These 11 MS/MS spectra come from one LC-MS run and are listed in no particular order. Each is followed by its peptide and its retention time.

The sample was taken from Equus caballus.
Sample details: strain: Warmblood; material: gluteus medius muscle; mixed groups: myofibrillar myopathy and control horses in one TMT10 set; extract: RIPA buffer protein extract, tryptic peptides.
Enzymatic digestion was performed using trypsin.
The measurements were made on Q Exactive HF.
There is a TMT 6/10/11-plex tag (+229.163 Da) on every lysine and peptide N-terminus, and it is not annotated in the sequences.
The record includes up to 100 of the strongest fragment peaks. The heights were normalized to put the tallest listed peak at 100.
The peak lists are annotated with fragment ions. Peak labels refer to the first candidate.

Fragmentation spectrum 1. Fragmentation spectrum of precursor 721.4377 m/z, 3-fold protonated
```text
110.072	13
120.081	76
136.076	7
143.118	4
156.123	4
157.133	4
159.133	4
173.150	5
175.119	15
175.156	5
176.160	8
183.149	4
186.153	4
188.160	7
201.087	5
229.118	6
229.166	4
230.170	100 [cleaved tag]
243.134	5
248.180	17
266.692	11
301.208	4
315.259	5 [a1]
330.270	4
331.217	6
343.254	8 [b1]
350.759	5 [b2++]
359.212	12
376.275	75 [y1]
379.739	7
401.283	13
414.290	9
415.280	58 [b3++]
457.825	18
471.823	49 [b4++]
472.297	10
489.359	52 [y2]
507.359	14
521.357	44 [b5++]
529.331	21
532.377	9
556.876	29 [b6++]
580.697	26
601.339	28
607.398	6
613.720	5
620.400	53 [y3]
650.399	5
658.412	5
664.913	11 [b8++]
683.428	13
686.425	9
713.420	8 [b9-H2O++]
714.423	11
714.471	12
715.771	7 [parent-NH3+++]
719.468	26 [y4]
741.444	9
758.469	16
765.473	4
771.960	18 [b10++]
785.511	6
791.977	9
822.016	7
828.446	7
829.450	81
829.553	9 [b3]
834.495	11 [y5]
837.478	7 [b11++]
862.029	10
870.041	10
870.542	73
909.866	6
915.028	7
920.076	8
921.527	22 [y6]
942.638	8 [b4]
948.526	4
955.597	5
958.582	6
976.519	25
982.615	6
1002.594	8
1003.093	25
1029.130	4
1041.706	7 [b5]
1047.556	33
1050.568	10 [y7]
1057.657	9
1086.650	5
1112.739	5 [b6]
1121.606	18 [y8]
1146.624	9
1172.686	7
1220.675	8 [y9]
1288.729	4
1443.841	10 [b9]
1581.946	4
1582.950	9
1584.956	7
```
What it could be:
#1 LKEIVAESDVMLK (confidence 99%)
Further peaks fit a co-eluting peptide: EIELDFAVPLKDVTVPEKR/4 at m/z 722.18, with y1 175.12, b2 472.30, y2 532.38, b3 601.34, b4 714.42, y4 758.47, b5 829.45, y6 958.58, b6 976.52, b7 1047.56, y7 1057.66, b8 1146.62, y8 1172.69
Eluted at 79.5 min

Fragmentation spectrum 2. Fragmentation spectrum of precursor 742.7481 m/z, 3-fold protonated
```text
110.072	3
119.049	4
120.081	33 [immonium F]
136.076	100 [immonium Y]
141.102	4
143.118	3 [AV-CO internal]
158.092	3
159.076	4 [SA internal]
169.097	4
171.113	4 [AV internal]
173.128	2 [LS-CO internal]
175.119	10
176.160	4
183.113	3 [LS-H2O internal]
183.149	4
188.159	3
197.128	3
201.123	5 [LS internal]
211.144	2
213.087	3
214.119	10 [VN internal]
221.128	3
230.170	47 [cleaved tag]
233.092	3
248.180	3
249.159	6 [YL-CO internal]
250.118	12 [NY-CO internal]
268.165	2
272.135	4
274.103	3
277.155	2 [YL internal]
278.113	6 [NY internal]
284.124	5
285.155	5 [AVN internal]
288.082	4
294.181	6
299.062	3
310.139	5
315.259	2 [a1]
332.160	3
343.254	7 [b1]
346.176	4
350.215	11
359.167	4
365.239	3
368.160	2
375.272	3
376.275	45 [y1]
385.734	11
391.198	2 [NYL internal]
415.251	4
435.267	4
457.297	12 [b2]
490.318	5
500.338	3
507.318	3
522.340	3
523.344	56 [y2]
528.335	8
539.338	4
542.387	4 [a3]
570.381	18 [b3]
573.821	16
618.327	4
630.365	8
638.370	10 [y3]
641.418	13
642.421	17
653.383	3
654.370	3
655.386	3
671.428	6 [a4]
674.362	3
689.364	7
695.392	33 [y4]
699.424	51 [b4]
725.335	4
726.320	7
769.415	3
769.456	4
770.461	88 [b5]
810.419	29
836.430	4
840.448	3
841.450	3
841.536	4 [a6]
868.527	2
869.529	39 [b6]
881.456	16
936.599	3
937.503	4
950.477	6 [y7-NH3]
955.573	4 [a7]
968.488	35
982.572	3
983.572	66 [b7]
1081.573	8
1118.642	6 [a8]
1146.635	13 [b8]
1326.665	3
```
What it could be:
#1 LNLEAVNYLSANGDFK (confidence 90%)
Eluted at 86.3 min

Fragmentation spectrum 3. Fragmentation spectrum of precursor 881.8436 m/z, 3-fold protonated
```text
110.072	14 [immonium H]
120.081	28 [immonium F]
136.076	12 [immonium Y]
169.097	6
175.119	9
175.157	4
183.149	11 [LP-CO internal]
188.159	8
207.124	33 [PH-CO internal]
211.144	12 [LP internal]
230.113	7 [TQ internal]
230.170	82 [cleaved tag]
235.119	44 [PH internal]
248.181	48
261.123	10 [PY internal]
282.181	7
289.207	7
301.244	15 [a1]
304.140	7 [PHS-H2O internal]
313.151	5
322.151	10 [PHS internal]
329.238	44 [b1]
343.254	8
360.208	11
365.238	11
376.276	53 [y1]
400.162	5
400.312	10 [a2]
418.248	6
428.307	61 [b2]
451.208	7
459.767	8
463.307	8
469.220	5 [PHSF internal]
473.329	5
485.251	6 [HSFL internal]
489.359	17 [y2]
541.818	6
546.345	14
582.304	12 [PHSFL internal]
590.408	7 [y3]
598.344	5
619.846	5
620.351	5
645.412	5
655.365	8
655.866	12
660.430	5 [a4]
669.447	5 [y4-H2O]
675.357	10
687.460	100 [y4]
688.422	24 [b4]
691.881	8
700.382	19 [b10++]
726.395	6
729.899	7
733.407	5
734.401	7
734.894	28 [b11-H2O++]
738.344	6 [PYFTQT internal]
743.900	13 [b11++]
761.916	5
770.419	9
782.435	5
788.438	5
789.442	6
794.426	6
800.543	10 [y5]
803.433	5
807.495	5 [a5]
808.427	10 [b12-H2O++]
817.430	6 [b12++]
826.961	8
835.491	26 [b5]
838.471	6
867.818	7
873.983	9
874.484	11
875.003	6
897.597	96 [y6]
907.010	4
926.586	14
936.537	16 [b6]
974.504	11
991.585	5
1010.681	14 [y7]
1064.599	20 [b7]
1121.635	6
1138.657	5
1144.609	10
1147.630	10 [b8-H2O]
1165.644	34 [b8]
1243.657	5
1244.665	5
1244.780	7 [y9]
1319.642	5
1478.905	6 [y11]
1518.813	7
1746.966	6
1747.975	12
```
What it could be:
#1 VVPYFTQTPHSFLPLPTIK (confidence 99%)
Eluted at 86.3 min

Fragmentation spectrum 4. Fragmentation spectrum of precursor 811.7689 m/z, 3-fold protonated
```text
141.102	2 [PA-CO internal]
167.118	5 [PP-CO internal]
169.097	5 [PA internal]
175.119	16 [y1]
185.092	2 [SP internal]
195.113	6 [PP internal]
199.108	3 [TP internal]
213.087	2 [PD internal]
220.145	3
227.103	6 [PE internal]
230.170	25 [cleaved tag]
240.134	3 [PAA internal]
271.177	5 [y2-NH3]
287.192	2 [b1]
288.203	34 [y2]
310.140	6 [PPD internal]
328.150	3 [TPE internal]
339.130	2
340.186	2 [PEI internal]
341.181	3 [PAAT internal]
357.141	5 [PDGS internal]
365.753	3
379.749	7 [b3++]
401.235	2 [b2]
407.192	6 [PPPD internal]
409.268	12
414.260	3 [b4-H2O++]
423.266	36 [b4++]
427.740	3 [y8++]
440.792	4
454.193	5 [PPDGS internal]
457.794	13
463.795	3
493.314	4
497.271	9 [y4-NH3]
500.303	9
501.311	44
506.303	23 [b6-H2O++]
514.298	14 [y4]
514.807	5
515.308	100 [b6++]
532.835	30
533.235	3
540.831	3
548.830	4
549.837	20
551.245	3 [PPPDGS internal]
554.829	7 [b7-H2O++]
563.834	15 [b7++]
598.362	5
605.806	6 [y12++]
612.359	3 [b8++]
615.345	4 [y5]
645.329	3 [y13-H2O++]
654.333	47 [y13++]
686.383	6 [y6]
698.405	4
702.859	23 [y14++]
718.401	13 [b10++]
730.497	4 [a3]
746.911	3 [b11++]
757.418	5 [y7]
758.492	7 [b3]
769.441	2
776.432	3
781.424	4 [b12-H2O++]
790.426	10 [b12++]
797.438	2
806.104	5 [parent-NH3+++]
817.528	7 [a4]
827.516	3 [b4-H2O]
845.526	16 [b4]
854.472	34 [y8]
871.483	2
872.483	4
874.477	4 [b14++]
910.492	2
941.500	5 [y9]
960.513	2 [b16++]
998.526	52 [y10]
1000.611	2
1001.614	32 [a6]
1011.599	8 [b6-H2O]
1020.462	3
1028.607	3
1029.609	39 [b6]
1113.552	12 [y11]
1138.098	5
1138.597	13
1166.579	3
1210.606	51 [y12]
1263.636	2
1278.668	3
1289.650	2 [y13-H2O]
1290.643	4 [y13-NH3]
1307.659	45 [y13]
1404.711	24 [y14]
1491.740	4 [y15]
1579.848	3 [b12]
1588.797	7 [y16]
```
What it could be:
#1 GNKSPSPPPDGSPAATPEIR (confidence 99%)
Eluted at 41.3 min

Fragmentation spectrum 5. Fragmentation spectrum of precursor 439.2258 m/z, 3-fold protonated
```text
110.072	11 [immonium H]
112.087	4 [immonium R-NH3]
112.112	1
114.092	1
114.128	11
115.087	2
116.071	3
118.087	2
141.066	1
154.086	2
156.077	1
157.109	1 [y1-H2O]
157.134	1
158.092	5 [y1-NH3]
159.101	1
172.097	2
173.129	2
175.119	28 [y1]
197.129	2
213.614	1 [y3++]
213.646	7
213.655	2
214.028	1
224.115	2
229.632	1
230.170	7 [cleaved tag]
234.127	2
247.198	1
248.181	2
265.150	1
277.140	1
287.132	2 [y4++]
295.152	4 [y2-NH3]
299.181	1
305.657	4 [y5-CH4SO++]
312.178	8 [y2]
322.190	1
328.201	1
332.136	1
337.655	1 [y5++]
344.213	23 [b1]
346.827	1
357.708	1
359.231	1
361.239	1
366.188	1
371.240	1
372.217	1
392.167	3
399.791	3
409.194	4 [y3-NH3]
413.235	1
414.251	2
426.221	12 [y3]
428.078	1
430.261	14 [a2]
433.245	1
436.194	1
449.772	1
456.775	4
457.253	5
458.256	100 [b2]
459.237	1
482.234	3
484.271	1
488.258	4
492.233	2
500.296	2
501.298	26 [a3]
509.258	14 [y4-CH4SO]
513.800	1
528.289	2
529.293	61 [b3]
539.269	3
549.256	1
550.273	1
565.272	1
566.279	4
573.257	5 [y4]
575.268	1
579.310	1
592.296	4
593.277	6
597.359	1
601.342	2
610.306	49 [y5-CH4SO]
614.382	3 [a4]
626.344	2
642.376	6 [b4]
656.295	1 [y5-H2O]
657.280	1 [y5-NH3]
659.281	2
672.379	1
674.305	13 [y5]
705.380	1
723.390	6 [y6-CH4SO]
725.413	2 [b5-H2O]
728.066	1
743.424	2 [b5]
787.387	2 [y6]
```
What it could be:
#1 NNAITM[+15.9949]NHR (confidence 99%)
Eluted at 18.6 min

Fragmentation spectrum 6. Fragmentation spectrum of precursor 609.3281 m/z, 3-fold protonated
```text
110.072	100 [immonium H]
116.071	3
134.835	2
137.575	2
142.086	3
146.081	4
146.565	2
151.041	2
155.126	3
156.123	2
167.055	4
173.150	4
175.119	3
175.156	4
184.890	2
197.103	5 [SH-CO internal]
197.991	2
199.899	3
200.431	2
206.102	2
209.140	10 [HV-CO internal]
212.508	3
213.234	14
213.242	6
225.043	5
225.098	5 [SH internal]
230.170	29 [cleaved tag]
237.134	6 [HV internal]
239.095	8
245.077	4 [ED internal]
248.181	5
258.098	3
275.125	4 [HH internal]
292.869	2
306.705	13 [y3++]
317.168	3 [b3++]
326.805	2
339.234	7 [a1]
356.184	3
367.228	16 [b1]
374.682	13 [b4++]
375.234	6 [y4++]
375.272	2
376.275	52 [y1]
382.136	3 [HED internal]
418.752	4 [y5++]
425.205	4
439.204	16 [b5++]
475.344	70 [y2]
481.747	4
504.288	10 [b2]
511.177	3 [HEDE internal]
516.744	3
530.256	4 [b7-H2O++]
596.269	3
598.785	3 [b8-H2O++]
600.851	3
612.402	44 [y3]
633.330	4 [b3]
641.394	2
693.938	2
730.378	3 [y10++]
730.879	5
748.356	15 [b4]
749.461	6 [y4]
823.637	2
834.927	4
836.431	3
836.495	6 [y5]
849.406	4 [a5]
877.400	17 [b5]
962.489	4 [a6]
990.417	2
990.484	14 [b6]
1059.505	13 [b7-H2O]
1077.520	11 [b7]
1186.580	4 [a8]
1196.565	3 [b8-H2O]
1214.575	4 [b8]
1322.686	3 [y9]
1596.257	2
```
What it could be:
#1 HHEDEISHHVK (confidence 99%)
Eluted at 23.0 min

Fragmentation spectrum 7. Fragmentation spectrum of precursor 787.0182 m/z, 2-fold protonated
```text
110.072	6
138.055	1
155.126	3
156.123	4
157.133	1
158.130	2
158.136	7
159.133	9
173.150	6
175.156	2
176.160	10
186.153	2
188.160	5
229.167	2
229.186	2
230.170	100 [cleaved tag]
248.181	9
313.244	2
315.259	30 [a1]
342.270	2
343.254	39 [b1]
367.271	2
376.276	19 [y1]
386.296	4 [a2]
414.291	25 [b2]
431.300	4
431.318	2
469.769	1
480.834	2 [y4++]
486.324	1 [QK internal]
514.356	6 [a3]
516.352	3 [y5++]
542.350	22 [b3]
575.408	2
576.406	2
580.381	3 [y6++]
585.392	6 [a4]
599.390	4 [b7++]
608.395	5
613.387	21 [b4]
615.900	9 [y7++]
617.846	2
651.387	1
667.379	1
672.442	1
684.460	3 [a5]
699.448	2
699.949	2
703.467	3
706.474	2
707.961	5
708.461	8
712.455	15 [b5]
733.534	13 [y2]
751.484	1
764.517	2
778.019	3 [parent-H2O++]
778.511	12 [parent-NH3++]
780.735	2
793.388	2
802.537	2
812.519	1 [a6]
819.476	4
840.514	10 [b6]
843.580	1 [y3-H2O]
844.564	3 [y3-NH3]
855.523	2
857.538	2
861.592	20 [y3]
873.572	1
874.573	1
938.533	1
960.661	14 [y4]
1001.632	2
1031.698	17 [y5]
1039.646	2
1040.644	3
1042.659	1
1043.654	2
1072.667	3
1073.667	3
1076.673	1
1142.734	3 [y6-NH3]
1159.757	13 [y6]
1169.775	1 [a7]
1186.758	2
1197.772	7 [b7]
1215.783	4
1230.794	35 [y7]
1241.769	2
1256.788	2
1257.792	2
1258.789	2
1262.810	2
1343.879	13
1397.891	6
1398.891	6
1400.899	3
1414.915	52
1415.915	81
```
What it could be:
#1 IAQAVQKK (confidence 99%)
Eluted at 41.7 min

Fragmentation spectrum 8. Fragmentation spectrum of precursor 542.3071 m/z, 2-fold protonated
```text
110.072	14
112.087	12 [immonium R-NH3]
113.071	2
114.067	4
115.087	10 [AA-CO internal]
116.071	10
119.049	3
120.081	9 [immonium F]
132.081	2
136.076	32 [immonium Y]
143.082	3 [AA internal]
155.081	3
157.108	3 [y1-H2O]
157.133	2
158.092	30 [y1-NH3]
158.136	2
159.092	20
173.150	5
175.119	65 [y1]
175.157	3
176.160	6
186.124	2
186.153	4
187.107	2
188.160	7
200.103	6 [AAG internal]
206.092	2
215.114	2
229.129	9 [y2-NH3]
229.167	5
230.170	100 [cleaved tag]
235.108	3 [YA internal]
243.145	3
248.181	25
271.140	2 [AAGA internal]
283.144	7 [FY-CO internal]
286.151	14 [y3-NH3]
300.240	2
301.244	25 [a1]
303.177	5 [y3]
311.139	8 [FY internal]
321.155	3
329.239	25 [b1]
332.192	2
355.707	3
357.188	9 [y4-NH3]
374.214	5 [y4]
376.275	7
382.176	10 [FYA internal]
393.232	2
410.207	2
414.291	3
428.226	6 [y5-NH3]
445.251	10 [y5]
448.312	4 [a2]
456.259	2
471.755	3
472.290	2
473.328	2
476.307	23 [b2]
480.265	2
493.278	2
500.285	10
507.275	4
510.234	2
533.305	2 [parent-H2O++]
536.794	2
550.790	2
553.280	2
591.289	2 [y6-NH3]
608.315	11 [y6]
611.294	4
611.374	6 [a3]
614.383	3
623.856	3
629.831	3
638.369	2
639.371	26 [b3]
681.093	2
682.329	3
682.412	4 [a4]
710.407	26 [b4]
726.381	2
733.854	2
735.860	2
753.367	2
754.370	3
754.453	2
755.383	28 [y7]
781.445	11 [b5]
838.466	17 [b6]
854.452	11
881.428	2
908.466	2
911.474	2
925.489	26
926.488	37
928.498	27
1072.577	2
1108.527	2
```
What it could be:
#1 VFYAAGAR (confidence 99%)
Eluted at 48.2 min

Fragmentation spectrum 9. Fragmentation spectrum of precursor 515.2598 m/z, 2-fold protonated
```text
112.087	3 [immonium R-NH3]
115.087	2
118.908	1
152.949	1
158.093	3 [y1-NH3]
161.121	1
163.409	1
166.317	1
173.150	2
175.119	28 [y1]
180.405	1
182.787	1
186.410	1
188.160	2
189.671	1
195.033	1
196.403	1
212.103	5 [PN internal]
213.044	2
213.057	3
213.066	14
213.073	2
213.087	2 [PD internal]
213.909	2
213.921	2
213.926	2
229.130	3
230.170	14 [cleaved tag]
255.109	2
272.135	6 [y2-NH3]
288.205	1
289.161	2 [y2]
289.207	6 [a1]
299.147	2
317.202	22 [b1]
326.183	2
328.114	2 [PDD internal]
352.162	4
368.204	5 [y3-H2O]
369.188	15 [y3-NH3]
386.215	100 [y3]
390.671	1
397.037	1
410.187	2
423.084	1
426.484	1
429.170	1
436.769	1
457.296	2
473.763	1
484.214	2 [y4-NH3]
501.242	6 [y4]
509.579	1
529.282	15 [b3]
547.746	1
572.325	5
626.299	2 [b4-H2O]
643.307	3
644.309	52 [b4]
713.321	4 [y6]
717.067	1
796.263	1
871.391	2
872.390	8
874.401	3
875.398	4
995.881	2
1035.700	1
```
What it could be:
#1 SPDDPNR (confidence 99%)
Eluted at 19.7 min

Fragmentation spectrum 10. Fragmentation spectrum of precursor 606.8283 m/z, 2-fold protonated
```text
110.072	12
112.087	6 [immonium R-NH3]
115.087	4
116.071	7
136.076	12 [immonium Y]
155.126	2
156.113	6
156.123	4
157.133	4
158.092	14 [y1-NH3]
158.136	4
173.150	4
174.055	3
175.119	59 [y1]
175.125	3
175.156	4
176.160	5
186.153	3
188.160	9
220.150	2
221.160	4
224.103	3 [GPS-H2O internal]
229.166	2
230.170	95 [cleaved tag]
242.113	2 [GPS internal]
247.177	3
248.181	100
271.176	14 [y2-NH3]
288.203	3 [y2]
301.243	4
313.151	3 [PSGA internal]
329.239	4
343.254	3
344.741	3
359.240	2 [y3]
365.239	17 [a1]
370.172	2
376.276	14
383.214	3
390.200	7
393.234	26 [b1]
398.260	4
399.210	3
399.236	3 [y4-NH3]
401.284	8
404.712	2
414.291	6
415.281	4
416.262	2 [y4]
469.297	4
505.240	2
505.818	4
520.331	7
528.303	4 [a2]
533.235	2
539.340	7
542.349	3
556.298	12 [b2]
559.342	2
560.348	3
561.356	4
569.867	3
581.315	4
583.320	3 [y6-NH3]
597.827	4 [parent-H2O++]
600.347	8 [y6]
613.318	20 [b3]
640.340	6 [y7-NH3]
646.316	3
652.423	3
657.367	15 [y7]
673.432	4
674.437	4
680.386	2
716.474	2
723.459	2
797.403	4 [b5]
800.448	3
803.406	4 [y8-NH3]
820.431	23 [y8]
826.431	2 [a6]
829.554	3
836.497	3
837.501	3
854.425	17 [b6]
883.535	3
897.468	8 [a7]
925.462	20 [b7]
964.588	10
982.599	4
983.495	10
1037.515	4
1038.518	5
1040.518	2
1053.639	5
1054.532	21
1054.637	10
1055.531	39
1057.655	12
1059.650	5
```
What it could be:
#1 YYGPSGALR (confidence 99%)
Eluted at 46.9 min

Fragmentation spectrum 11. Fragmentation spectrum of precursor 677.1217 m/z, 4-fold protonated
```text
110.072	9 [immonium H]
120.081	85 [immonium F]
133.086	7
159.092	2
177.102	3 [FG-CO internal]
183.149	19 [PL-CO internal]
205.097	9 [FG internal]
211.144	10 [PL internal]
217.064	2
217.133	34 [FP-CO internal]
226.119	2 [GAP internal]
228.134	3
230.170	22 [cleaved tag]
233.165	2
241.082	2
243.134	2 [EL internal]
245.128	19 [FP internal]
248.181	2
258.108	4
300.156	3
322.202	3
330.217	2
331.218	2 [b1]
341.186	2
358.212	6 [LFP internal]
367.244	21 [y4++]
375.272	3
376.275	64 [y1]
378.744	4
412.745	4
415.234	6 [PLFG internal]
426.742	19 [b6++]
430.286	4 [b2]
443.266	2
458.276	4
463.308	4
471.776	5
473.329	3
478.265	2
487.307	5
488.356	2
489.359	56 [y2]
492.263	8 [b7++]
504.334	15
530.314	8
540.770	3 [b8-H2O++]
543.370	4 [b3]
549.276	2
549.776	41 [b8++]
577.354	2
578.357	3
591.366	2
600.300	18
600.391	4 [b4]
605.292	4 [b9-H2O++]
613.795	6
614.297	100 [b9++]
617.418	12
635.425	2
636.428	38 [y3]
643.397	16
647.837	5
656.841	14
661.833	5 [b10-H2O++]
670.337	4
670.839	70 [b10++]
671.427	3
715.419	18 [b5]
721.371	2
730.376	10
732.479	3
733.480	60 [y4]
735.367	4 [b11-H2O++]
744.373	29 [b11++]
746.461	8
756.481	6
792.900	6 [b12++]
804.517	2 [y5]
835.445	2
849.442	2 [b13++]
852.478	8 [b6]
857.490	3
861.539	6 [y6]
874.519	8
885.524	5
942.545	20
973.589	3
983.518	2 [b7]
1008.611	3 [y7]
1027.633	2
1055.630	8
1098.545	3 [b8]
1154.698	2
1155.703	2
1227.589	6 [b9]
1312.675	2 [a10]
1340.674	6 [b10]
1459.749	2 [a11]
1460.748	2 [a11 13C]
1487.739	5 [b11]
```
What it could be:
#1 TVIGDHMDELFPLFGAPFLK (confidence 99%)
Eluted at 93.9 min